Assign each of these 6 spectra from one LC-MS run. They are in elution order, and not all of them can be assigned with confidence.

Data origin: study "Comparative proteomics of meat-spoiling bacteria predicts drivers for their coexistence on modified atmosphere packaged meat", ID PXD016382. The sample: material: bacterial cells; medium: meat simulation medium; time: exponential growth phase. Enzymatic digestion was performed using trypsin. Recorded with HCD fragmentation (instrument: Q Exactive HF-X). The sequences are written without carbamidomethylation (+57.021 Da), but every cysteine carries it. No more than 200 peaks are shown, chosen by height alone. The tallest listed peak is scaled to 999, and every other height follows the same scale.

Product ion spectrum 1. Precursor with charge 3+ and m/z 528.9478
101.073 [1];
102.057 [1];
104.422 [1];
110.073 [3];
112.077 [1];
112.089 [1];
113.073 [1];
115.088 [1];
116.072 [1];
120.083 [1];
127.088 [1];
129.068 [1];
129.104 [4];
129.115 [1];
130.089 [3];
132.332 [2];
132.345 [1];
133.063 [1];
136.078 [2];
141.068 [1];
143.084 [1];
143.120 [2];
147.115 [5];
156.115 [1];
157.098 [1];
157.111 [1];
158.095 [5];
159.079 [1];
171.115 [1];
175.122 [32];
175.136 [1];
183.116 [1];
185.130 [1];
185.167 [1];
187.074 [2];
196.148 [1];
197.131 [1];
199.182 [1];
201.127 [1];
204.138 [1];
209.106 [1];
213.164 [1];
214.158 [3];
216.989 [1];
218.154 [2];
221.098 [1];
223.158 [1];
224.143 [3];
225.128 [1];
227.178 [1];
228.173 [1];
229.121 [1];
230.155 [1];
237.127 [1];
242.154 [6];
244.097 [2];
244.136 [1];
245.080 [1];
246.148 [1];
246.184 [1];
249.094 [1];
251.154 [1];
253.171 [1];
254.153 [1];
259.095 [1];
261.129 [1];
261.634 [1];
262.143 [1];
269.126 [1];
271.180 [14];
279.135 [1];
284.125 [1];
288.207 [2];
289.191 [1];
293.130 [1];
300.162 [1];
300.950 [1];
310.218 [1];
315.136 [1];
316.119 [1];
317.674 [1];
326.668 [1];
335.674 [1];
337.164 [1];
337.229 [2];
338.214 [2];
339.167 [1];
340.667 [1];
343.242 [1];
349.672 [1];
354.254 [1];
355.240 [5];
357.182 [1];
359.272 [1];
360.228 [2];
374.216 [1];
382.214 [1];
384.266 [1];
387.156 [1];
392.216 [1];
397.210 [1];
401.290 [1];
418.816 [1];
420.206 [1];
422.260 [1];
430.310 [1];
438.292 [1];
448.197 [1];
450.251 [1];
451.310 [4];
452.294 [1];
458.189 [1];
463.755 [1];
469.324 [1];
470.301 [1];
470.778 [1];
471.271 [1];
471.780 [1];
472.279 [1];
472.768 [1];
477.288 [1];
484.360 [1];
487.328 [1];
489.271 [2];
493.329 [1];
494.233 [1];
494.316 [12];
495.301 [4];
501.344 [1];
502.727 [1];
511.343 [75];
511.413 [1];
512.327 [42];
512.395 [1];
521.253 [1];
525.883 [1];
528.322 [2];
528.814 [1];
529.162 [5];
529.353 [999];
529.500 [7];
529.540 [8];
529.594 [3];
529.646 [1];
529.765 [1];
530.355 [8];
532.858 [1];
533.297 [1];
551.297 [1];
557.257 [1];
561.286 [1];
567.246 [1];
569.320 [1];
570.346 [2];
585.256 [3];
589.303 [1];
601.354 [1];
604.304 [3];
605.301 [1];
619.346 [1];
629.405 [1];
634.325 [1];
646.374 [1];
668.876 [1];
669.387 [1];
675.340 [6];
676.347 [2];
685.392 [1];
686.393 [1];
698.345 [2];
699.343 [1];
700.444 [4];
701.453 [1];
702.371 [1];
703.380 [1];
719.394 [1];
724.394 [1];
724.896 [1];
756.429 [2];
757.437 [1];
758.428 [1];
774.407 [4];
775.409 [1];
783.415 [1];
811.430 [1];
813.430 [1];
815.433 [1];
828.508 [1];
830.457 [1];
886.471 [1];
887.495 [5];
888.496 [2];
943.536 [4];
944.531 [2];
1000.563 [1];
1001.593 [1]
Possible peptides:
* M[Oxidation]TAQHILVADEAAAK (good)
Matched peaks: imm. Q 101.073; imm. E 102.057; imm. H 110.073; y1-H2O 129.104; y1-NH3 130.089; y1 147.115; y2-NH3 201.127; y2 218.154; a2 221.098; b2 249.094; y3-H2O 271.180; b5-H2O++ 284.125; y3 289.191; b5++ 293.130; b6-H2O++ 340.667; b6++ 349.672; y4 360.228; b7-H2O++ 397.210; b4 448.197; y5-H2O 471.271; y5-H2O isotope 472.279; y5 489.271; b5-CH4SO 521.253; a5 557.257; b5-H2O 567.246; y11++ 569.320; b5 585.256; y6 604.304; y13++ 668.876; y7 675.340; y7 isotope 676.347; b6 698.345; b6 isotope 699.343; y14++ 719.394; y8 774.407; y8 isotope 775.409; b7 811.430; y9 887.495; y9 isotope 888.496; y10 1000.563

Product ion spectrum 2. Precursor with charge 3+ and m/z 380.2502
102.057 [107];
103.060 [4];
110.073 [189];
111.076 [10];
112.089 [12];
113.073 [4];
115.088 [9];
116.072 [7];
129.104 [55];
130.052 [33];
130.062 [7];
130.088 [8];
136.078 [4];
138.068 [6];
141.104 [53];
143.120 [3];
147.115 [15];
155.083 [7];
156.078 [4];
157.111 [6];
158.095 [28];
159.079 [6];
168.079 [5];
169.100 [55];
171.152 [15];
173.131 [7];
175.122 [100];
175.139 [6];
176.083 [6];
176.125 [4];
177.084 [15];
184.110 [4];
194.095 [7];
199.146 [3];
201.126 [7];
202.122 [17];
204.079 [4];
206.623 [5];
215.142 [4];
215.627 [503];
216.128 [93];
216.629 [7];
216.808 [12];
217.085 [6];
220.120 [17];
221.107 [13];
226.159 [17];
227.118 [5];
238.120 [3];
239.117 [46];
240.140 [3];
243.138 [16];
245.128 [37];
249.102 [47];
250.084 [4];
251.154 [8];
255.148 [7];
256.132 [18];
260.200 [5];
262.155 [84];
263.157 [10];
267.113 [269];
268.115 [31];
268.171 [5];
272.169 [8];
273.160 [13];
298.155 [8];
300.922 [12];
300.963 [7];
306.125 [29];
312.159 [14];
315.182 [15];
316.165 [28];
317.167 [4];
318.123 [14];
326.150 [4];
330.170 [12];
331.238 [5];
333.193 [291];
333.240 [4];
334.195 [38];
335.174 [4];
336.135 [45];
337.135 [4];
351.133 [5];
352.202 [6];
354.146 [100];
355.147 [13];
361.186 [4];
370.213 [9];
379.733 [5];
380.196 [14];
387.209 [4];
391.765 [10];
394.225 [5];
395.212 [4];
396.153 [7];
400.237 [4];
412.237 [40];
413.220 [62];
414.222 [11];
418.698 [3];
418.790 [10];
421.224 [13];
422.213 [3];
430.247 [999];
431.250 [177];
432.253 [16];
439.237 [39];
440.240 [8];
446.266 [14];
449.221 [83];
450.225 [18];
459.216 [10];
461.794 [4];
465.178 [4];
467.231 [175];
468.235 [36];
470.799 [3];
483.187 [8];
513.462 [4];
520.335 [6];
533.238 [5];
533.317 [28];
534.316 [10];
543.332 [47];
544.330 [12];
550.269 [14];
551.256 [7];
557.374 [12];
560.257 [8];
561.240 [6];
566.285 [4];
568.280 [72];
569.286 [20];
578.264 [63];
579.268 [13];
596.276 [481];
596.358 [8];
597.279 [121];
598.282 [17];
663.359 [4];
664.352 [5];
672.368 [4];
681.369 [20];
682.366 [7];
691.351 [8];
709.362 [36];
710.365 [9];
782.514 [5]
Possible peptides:
* VVASPKPISIK (tentative)
Matched peaks: y1-NH3 130.088; y1 147.115; a2 171.152; b2 199.146; y2 260.200; y7++ 391.765; y9-H2O++ 461.794; y9++ 470.799; y10++ 520.335; y5 557.374; y7 782.514

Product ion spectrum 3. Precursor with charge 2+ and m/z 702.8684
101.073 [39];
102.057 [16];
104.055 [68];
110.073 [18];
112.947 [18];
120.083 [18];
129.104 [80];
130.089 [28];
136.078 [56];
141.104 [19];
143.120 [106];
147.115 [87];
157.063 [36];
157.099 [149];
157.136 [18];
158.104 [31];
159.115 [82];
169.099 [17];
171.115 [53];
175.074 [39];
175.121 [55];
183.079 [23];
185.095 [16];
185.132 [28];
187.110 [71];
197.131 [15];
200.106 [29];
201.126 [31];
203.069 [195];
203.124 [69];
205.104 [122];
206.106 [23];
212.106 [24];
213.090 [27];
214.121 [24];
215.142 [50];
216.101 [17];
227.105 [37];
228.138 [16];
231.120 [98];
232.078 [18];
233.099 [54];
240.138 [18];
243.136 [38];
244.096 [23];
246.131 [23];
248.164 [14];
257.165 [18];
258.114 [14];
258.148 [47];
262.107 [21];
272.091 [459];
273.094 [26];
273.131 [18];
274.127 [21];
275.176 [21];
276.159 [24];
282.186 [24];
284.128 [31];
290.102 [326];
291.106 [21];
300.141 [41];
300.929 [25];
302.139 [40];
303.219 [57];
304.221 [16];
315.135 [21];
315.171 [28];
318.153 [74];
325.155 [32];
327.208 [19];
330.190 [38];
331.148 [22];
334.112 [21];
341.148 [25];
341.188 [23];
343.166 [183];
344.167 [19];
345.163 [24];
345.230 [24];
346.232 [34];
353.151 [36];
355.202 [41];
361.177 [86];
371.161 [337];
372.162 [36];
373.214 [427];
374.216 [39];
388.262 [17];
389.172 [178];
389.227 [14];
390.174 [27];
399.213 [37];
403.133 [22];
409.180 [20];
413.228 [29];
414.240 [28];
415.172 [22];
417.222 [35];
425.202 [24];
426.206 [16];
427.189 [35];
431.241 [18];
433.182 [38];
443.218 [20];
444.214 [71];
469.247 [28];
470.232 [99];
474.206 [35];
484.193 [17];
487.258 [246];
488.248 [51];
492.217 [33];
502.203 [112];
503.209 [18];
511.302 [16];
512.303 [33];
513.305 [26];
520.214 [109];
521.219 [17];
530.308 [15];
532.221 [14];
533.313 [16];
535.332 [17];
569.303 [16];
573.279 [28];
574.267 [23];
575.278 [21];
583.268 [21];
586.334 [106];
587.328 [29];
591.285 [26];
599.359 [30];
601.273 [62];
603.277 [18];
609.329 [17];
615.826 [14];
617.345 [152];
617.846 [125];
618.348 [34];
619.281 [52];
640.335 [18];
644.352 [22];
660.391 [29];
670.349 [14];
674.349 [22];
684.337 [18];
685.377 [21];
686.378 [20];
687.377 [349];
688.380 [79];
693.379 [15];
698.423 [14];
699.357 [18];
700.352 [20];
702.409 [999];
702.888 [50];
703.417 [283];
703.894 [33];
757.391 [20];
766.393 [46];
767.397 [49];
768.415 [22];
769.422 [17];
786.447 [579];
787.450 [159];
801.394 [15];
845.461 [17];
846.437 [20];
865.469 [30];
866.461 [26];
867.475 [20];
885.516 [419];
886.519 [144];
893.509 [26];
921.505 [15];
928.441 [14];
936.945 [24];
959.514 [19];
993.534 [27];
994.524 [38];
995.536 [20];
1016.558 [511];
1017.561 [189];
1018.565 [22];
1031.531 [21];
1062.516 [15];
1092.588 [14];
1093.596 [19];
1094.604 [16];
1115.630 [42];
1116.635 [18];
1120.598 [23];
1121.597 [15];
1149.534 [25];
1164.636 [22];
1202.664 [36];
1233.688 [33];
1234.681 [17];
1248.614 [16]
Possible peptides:
* SDSVMVVTVNPEK (firm)
Matched peaks: imm. E 102.057; imm. M 104.055; y1-H2O 129.104; y1-NH3 130.089; y1 147.115; int SV-CO 159.115; int SV-H2O 169.099; a2 175.074; int SV 187.110; int VT 201.126; b2 203.069; int VM-CO 203.124; int NP 212.106; int VN 214.121; int PE 227.105; int VM 231.120; y2-H2O 258.148; a3 262.107; b3-H2O 272.091; b3-H2O isotope 273.094; y2 276.159; int DSV-H2O 284.128; b3 290.102; b3 isotope 291.106; int SVM-H2O 300.141; int DSV 302.139; int TVN 315.171; int SVM 318.153; int VMV 330.190; int NPE 341.148; y3-H2O 355.202; a4 361.177; b4-H2O 371.161; b4-H2O isotope 372.162; y3 373.214; y3 isotope 374.216; b4 389.172; b4 isotope 390.174; int VTVN 414.240; int SVMV 417.222; int MVVT 431.241; int DSVM 433.182; y4-H2O 469.247; y4-NH3 470.232; y4 487.258; a5 492.217; b5-H2O 502.203; b5-H2O isotope 503.209; b5 520.214; b5 isotope 521.219; y5-NH3 569.303; y5 586.334; a6 591.285; b6-H2O 601.273; b6 619.281; y6-NH3 670.349; y6 687.377; y6 isotope 688.380; y7 786.447; y7 isotope 787.450; b8-H2O 801.394; y8 885.516; y8 isotope 886.519; y9 1016.558; y9 isotope 1017.561; y9 2nd isotope 1018.565; y10 1115.630; y10 isotope 1116.635; y11 1202.664

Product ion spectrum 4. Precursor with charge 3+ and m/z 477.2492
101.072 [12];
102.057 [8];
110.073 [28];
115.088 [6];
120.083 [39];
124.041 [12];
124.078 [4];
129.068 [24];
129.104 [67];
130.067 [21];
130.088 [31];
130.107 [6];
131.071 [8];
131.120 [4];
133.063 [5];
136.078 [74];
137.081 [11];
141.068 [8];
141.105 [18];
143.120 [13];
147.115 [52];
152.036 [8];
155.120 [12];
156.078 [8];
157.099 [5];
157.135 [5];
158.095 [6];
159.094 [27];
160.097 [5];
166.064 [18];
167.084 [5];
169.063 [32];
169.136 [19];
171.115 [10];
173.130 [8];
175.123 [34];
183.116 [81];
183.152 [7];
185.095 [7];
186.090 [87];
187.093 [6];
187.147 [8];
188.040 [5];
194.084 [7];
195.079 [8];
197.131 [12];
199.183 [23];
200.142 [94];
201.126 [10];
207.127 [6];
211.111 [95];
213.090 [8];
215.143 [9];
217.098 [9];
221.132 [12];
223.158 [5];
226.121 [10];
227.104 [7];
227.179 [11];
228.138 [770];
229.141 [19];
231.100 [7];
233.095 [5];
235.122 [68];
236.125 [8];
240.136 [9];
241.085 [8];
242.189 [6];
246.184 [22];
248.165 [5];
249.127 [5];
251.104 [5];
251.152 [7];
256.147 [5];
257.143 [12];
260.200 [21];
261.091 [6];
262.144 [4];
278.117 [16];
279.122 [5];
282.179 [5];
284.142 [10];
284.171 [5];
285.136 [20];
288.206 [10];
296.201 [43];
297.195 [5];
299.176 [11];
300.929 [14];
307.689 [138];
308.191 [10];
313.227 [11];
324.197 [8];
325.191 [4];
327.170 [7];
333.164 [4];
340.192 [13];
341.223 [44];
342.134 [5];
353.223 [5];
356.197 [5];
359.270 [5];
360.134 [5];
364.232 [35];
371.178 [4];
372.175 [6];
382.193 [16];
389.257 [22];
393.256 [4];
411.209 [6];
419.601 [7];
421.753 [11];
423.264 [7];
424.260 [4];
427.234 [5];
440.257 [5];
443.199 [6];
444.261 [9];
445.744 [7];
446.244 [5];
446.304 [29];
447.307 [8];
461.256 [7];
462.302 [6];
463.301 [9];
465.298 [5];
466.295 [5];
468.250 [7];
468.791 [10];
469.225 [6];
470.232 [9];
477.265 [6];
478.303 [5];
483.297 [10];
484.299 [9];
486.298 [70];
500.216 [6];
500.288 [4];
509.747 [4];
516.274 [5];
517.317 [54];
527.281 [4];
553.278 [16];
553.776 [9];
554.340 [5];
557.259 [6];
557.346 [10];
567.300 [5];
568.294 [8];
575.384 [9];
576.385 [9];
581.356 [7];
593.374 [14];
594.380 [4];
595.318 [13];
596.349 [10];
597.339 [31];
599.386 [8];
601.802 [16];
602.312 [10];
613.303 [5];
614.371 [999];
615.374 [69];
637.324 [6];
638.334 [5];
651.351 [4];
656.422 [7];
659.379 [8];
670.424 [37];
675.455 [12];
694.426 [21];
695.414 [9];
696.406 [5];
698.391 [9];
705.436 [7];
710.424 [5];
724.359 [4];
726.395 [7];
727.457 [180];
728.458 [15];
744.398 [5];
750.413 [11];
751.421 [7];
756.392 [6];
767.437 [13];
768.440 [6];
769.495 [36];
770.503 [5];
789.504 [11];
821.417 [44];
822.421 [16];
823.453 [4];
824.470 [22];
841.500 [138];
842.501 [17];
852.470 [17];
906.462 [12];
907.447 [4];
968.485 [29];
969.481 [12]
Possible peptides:
* LNPHFPEGDYLK (firm)
Matched peaks: imm. E 102.057; imm. H 110.073; imm. F 120.083; y1-H2O 129.104; y1-NH3 130.088; y1-H2O isotope 130.107; imm. Y 136.078; imm. Y isotope 137.081; y1 147.115; a2 200.142; b2-NH3 211.111; b2 228.138; b2 isotope 229.141; y2-H2O 242.189; y2 260.200; a3 297.195; b3 325.191; int PHF 382.193; y7++ 411.209; y3 423.264; y9++ 553.278; y9++ isotope 553.776; y5 595.318; y10++ 601.802; y6 724.359; y7 821.417; y7 isotope 822.421; y8 968.485; y8 isotope 969.481
Likely interfering peptide: INIPQTLR (2+), giving y1 175.123; y2 288.206; b3 341.223; y3 389.257; y4 517.317; y5 614.371; y6 727.457; y7 841.500

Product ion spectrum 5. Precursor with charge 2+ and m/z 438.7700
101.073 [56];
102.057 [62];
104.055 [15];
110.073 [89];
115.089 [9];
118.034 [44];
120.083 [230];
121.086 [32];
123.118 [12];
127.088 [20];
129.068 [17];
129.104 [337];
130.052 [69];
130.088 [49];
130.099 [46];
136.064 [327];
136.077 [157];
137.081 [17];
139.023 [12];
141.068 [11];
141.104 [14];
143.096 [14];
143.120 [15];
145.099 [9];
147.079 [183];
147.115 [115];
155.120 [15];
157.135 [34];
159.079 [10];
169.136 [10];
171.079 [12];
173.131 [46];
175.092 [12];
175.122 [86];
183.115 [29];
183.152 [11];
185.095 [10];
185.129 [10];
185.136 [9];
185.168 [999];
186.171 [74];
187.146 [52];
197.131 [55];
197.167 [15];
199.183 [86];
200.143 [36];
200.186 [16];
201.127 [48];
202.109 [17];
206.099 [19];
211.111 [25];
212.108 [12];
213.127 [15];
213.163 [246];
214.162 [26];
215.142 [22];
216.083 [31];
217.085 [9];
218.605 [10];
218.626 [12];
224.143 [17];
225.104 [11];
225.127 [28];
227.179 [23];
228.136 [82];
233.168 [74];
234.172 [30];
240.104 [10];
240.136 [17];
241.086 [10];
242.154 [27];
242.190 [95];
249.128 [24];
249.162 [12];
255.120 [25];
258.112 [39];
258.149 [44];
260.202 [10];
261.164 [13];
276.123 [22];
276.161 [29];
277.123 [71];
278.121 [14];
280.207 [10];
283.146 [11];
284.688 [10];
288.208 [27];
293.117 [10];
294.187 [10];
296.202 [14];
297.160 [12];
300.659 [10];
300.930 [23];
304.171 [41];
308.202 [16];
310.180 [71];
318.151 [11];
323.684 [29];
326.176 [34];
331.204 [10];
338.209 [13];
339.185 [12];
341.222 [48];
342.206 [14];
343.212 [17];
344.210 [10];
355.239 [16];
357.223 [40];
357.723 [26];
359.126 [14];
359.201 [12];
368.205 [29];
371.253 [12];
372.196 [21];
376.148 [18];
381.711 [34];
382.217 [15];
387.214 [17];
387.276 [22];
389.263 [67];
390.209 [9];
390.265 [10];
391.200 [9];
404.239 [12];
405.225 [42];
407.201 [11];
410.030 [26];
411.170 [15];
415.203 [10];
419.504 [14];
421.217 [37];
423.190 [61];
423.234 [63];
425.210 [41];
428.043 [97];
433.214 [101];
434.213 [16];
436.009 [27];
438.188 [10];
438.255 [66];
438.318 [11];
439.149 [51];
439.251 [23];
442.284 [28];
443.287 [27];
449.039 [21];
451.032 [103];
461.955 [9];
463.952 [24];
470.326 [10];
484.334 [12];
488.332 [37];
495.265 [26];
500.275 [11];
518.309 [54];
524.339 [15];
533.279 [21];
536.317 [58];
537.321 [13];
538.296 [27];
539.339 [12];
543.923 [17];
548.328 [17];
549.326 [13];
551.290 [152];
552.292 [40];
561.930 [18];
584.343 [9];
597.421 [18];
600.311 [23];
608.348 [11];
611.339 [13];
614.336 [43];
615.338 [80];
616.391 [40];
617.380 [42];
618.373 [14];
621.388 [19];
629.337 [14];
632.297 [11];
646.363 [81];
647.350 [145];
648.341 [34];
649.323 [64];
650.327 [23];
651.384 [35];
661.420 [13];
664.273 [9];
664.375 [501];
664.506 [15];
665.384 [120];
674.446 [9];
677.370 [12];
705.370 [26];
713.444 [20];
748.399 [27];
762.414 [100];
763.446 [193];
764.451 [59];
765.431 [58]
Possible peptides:
* LVQIFEK (fair)
Matched peaks: imm. Q 101.073; imm. E 102.057; imm. F 120.083; imm. F isotope 121.086; y1-H2O 129.104; y1-NH3 130.088; y1 147.115; a2 185.168; a2 isotope 186.171; b2 213.163; y2-H2O 258.149; y2 276.161; y5-H2O++ 323.684; b3 341.222; int IFE-H2O 372.196; int IFE 390.209; y3 423.234; y4-H2O 518.309; y4 536.317; y4 isotope 537.321; y5-H2O 646.363; y5-NH3 647.350; y5 664.375; y5 isotope 665.384; y6 763.446; y6 isotope 764.451

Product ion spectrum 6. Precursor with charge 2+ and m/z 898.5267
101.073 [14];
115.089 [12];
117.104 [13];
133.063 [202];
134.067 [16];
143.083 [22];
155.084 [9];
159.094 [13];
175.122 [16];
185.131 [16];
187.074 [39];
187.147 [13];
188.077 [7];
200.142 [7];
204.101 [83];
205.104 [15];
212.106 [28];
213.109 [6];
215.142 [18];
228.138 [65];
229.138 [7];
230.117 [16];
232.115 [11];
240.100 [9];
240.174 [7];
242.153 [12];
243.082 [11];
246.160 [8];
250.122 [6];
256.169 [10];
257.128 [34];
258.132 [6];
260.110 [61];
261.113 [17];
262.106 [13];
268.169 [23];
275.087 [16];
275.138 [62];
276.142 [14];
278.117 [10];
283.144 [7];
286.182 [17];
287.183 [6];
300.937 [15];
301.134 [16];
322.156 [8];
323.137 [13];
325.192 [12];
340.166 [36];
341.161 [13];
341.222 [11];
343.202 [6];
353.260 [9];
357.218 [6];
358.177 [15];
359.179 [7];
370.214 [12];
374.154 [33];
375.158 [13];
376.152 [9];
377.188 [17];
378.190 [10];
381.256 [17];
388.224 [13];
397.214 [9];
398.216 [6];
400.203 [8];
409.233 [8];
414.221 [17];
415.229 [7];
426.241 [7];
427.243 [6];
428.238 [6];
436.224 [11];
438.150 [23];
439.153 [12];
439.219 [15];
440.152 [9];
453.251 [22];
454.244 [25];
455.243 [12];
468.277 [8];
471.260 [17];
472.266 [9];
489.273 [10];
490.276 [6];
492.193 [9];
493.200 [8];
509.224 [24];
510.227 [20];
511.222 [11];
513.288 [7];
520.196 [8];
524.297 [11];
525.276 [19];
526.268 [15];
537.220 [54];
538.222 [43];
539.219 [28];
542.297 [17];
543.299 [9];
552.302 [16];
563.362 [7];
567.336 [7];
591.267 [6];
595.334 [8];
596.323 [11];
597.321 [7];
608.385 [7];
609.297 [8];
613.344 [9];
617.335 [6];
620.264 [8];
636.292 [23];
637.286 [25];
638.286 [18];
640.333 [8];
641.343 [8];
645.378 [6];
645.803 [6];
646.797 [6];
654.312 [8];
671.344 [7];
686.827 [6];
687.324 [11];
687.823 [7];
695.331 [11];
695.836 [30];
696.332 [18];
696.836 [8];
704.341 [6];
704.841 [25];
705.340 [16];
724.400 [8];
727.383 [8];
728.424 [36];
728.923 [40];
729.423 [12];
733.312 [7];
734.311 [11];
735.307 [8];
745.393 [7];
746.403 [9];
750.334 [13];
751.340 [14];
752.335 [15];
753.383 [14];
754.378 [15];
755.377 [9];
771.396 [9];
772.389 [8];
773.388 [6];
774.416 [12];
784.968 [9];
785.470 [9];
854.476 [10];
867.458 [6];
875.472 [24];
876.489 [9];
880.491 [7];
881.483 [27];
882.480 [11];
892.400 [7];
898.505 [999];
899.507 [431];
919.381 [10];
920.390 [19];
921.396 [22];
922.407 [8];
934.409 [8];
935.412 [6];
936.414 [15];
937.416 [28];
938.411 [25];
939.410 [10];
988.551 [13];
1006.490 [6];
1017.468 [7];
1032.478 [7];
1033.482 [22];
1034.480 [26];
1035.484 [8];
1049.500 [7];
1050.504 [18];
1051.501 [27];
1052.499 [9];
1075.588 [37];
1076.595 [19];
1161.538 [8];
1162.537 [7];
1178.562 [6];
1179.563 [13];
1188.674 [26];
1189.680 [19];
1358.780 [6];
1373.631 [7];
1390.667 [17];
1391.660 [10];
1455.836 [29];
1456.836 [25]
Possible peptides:
* LNLPGILSITEASQIAR (good)
Matched peaks: imm. Q 101.073; y1 175.122; a2 200.142; b2 228.138; b2 isotope 229.138; y2 246.160; b3 341.222; b6 608.385; y6 645.378; y14++ 728.424; y14++ isotope 728.923; y14++ 2nd isotope 729.423; y7 774.416; y15++ 784.968; y15++ isotope 785.470; y8 875.472; y9 988.551; y10 1075.588; y10 isotope 1076.595; y11 1188.674; y11 isotope 1189.680; y13 1358.780; y14 1455.836; y14 isotope 1456.836
Likely interfering peptide: VCNYVNWIQQTIAAN (2+), giving y1 133.063; y2 204.101; b2 260.110; y3 275.138; b3 374.154; y4 388.224; y5 489.273; b4 537.220; y6 617.335; b5 636.292; y7 745.393; b6 750.334; b7 936.414; b8 1049.500